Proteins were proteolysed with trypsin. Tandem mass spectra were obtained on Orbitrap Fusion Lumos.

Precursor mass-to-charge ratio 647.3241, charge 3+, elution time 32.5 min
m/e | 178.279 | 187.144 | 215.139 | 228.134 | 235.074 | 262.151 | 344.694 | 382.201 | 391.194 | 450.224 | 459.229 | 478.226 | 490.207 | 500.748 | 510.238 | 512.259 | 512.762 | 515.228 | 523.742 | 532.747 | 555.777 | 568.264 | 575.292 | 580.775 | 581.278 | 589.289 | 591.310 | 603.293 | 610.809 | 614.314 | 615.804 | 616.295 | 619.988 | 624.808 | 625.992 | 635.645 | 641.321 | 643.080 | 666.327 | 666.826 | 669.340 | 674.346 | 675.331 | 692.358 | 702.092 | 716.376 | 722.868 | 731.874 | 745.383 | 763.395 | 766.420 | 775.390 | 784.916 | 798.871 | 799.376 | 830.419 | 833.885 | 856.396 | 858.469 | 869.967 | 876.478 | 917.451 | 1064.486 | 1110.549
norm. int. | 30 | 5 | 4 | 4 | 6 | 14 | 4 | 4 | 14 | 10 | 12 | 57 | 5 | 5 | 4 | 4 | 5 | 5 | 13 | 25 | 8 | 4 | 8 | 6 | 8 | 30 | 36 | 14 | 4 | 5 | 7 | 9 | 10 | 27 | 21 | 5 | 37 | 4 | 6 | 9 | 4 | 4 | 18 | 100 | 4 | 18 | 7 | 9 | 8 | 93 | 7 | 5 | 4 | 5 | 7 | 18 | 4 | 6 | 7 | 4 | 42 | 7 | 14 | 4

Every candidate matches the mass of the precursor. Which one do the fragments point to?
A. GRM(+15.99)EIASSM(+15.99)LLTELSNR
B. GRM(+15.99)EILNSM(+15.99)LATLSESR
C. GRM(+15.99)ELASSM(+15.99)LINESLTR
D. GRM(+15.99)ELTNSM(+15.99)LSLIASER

GRM(+15.99)EILNSM(+15.99)LATLSESR, candidate B. The b and y ions that match come to 3 for A, 25 for B, 3 for C and 5 for D.

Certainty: very high, 99%
Ion assignments: 262.151 y2 +SR; 391.194 y3 +E; 478.226 y4 +S; 591.310 y5 +L; 692.358 y6 +T; 763.395 y7 +A; 382.201 y7^2; 876.478 y8 +L; 512.259 y9^2 +M(+15.99); 1110.549 y10 +S; 555.777 y10^2; 669.340 y12^2 +LN; 490.207 b4; 603.293 b5 +I; 716.376 b6 +L; 830.419 b7 +N; 917.451 b8 +S; 459.229 b8^2; 1064.486 b9 +M(+15.99); 532.747 b9^2; 589.289 b10^2 +L; 624.808 b11^2 +A; 675.331 b12^2 +T; 731.874 b13^2 +L; 775.390 b14^2 +S; 674.346 y6-H2O; 745.383 y7-H2O; 858.469 y8-H2O; 766.420 b7-CH4SO; 450.224 b8-H2O^2; 523.742 b9-H2O^2; 580.775 b10-NH3^2; 615.804 b11-H2O^2; 616.295 b11-NH3^2; 666.327 b12-H2O^2; 722.868 b13-H2O^2; 625.992 precursor-CH4SO^3; 641.321 precursor-H2O^3; 187.144 int(TL-CO); 215.139 int(TL); 228.134 int(LN); 235.074 int(SM(+15.99)); 512.762 y9^2 iso1; 581.278 b10-NH3^2 iso1; 666.826 b12-H2O^2 iso1